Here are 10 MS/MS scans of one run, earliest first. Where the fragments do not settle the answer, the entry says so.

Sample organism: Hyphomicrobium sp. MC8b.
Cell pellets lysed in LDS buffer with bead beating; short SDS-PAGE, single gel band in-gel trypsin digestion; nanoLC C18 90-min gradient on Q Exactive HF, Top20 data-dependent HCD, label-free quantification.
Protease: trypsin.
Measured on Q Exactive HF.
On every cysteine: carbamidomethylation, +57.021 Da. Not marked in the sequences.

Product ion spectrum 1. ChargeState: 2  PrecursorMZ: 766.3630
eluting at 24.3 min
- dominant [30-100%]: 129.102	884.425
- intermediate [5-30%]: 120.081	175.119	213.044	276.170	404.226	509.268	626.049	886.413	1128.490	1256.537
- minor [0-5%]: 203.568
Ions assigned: 175.12 -> y1; 884.43 -> y7; 1128.49 -> y9; 276.17 -> b2; 404.23 -> b3; 1256.54 -> b10; 120.08 -> imm. F
Call: FKQEDP[+15.9949]GFQYTR 0.30
Neutral mass: 1530.711 Da

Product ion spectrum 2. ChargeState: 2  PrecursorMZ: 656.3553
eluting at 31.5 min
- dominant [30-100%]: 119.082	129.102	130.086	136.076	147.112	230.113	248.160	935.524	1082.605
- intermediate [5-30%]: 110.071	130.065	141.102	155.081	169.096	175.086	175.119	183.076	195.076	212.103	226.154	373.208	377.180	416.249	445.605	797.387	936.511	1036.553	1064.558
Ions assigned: 147.11 -> y1; 248.16 -> y2; 416.25 -> y4; 935.52 -> y8; 1082.61 -> y9; 230.11 -> b2; 377.18 -> b3; 797.39 -> b6; 1064.56 -> b9; 129.10 -> y1-H2O; 130.09 -> y1-NH3; 212.10 -> b2-H2O; 1036.55 -> a9; 141.10 -> internal PA-CO; 169.10 -> internal PA; 136.08 -> imm. Y
Call: TQFSYR[+14.0157]VPATK 0.85
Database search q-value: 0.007 | Neutral mass: 1310.696 Da

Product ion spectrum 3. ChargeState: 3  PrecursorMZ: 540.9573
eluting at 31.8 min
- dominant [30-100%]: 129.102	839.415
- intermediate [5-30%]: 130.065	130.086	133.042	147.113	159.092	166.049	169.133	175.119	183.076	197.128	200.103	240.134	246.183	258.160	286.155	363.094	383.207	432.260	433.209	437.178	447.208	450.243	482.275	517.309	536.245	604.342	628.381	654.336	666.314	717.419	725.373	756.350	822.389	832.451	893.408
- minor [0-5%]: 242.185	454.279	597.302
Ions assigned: 147.11 -> y1; 246.18 -> y2; 432.26 -> y3; 628.38 -> y5; 200.10 -> b2; 756.35 -> b7; 893.41 -> b8; 447.21 -> b8 2+; 129.10 -> y1-H2O; 130.09 -> y1-NH3; 183.08 -> b2-NH3; 383.21 -> internal PVW; 437.18 -> internal PSDH; 482.28 -> internal VPVW; 536.25 -> internal PSDHV; 159.09 -> imm. W
Call: AQEKPSDHVPVWVK as its M+1 isotope 0.99
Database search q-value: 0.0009 | Neutral mass: 1619.850 Da (M+1 peak)

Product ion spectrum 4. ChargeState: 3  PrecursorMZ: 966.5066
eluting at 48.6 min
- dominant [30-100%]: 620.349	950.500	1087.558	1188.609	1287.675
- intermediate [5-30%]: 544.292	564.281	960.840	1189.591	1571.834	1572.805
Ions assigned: 620.35 -> y5; 950.50 -> y8; 1087.56 -> y9; 1188.61 -> y10; 1287.68 -> y11; 1571.83 -> y15
Call: FGLKGQ[+0.9840]HIDEVVGGAVVTHSKDFNLAR as its M+2 isotope 0.35 or FGLKGQHIDEVVGGAVVTHSKDFNLAR as its M+3 isotope 0.25
Neutral mass: 2896.498 Da (M+2 peak)

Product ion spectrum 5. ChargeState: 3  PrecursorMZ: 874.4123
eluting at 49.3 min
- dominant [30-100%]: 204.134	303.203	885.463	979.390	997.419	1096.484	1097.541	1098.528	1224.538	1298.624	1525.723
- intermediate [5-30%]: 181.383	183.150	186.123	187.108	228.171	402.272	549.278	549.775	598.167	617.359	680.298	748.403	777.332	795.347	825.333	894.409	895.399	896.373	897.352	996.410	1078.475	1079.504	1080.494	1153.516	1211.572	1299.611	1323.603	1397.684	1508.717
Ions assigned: 204.13 -> y2; 303.20 -> y3; 402.27 -> y4; 617.36 -> y6; 748.40 -> y7; 885.46 -> y8; 1097.54 -> y10; 549.28 -> y10 2+; 1211.57 -> y11; 1298.62 -> y12; 1397.68 -> y13; 228.17 -> b2; 186.12 -> y2-H2O; 187.11 -> y2-NH3; 1508.72 -> y15-NH3; 549.78 -> y10 2+ isotope
Call: KVSAECM[+15.9949]ATVGAVSNPDHMNTVVGK as its M+3 isotope 0.90
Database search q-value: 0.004 | Neutral mass: 2620.215 Da (M+3 peak)

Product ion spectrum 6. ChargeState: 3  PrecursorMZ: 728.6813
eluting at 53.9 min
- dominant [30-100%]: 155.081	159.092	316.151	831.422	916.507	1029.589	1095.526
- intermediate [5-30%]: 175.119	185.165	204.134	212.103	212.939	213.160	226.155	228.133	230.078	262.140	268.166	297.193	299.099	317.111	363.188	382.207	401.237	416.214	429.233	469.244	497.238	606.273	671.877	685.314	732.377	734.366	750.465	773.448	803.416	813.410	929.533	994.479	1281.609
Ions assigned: 262.14 -> y2; 363.19 -> y3; 606.27 -> y5; 734.37 -> y6; 831.42 -> y7; 416.21 -> y7 2+; 994.48 -> y8; 1095.53 -> y9; 1281.61 -> y10; 813.41 -> y7-H2O; 226.16 -> a3; 155.08 -> internal GP; 212.10 -> internal GPG; 228.13 -> internal LN; 230.08 -> internal ND; 268.17 -> internal PGL; 299.10 -> internal NDS-H2O; 317.11 -> internal NDS; 382.21 -> internal PGLN; 469.24 -> internal PKNT[+27.9949]; 497.24 -> internal PGLND; 685.31 -> internal PKNT[+27.9949]TD; 159.09 -> imm. W
Call: VGPGLNDSYWTYPKNT[+27.9949]TDK 0.35
Neutral mass: 2183.022 Da

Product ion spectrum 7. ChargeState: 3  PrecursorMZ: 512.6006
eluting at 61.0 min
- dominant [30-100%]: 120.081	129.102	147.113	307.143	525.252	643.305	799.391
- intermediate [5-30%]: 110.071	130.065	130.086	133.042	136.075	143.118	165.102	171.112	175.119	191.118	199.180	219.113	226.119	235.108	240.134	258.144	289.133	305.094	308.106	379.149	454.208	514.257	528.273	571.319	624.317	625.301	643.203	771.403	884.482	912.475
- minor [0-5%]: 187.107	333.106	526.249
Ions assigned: 147.11 -> y1; 307.14 -> y2; 454.21 -> y3; 525.25 -> y4; 624.32 -> y5; 528.27 -> b4; 643.31 -> b5; 799.39 -> b7; 912.48 -> b8; 129.10 -> y1-H2O; 130.09 -> y1-NH3; 289.13 -> y2-H2O; 191.12 -> b3-H2O 2+; 625.30 -> b5-H2O; 771.40 -> a7; 884.48 -> a8; 143.12 -> internal GL-CO; 171.11 -> internal GL; 219.11 -> internal AF; 308.11 -> internal FC; 120.08 -> imm. F; 133.04 -> imm. C(cam)
Call: ERLEN[+0.9840]VGLVAFCK 0.99
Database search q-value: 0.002 | Neutral mass: 1534.780 Da

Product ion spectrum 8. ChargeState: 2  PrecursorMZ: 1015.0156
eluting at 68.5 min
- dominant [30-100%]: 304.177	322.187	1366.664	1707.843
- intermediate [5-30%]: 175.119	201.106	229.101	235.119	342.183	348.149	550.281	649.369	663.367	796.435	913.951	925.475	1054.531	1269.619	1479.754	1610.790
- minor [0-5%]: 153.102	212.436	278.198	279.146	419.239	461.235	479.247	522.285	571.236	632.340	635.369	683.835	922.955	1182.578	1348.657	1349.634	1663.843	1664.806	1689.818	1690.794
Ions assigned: none
Call: unknown
Neutral mass: 2028.017 Da

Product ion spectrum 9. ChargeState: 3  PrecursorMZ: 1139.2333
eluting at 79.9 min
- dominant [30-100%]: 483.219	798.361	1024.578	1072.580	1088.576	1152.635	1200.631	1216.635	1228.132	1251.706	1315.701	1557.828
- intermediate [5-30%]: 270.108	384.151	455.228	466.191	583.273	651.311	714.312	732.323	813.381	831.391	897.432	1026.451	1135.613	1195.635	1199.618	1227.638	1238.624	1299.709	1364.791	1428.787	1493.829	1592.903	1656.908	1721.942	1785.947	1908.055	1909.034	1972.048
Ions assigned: 1088.58 -> y9; 1216.64 -> y10; 1315.70 -> y11; 1428.79 -> y12; 1557.83 -> y13; 1656.91 -> y14; 1785.95 -> y15; 1972.05 -> y17; 1227.64 -> y22 2+; 732.32 -> b7; 831.39 -> b8; 1024.58 -> y9-CH4SO; 1152.64 -> y10-CH4SO; 1199.62 -> y10-NH3; 1251.71 -> y11-CH4SO; 1364.79 -> y12-CH4SO; 1493.83 -> y13-CH4SO; 1592.90 -> y14-CH4SO; 1721.94 -> y15-CH4SO; 1195.64 -> y22-CH4SO 2+; 583.27 -> b6-H2O; 714.31 -> b7-H2O; 813.38 -> b8-H2O; 270.11 -> internal PGD; 384.15 -> internal PGDN; 483.22 -> internal PGDNV; 1228.13 -> y22 2+ isotope
Call: LAEGTEMVMPGDNVSVT[+27.9949]VELVQPIAM[+15.9949]EEKVR 0.35
Neutral mass: 3414.678 Da

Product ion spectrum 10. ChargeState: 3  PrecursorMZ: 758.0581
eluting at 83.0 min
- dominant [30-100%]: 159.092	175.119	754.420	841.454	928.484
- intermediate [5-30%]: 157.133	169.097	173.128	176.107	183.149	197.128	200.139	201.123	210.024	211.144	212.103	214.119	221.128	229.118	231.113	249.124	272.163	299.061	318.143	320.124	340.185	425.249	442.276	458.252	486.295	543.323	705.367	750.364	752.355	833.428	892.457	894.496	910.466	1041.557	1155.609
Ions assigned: 175.12 -> y1; 442.28 -> y4; 543.32 -> y5; 272.16 -> y5 2+; 754.42 -> y7; 841.45 -> y8; 928.48 -> y9; 1041.56 -> y10; 1155.61 -> y11; 833.43 -> y15 2+; 425.25 -> y4-NH3; 910.47 -> y9-H2O; 173.13 -> internal TV-CO; 201.12 -> internal TV; 212.10 -> internal PN; 214.12 -> internal VN; 221.13 -> internal FT-CO; 231.11 -> internal FT-H2O; 249.12 -> internal FT
Call: FNSVASYFTVNISSPNTPGLR as its M+1 isotope 0.85
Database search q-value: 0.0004 | Neutral mass: 2271.152 Da (M+1 peak)